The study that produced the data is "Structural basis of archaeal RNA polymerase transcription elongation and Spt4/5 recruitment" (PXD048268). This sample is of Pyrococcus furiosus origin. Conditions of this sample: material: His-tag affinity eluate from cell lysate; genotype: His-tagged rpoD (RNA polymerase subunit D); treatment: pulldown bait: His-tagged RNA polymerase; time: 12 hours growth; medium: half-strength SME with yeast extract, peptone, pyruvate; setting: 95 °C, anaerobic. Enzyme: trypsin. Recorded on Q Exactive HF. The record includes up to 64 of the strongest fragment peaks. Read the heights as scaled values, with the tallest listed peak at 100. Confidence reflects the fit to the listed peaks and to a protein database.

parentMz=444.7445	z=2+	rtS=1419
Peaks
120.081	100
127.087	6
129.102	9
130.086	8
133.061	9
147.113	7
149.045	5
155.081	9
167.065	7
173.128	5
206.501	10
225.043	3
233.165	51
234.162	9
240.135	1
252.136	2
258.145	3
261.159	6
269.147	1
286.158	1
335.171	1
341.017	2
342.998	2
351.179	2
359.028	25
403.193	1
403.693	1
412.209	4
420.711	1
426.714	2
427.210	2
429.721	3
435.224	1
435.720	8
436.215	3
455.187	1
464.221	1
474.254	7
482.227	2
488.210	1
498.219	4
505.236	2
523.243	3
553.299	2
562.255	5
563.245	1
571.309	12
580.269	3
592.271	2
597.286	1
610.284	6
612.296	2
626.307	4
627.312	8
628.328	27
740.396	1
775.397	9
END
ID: IFGPPTEK
Confidence: near certain
Mods: none; Mass error: -0.9 ppm; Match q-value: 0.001; From protein: CRISPR system Cmr endoribonuclease Cmr4 (cmr4, Q8U1S9); Protein's organism: Pyrococcus furiosus; Neutral mass: 887.474 Da
Annotation: y(1) +K at 147.113 | y(4) +PTE at 474.254 | y(5) +P at 571.309 | y(5)^2 at 286.158 | y(6) +G at 628.328 | y(7) +F at 775.397 | b(2) +IF at 261.159 | y(1)-H2O at 129.102 | y(1)-NH3 at 130.086 | y(2)-H2O at 258.145 | y(5)-H2O at 553.299 | a(2) at 233.165 | GP-CO internal at 127.087 | GP internal at 155.081 | GPP internal at 252.136 | imm F at 120.081